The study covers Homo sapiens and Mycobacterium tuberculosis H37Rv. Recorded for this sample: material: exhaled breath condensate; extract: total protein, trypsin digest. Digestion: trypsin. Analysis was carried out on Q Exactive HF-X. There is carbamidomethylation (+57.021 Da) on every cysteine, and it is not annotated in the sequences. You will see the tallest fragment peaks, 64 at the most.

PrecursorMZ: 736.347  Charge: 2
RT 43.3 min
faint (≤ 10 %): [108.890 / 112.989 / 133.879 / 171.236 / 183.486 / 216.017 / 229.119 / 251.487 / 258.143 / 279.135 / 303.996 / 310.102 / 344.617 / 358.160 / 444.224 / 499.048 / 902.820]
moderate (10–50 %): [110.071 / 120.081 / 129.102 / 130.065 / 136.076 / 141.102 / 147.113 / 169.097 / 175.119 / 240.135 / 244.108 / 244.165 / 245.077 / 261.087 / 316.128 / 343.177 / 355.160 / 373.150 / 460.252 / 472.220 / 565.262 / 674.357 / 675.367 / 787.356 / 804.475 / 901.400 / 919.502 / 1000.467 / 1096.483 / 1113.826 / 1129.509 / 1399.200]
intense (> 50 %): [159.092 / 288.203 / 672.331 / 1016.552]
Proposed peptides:
#1 VGWEVNDPDGDLR (0.99)
Elemental formula: C63H94N18O23
Intensity explained: 52%
Bonds covered: 8 of 12
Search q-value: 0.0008
Protein's organism: Mycobacterium tuberculosis
Precursor neutral mass: 1470.679 Da
Cleavage: one end was not made by the enzyme
Residues whose order the peaks leave open: V1-W3, P8-D9, G10-D11
Fragment matches: 129.102 = a2, 159.092 = W immonium, 175.119 = y1, 229.119 = int EV, 244.108 = int GW, 288.203 = y2, 316.128 = int WE, 343.177 = b3, 373.150 = int GWE, 444.224 = a4, 460.252 = y4, 472.220 = b4, 565.262 = y10²⁺, 672.331 = y6, 787.356 = y7, 901.400 = y8, 1000.467 = y9, 1129.509 = y10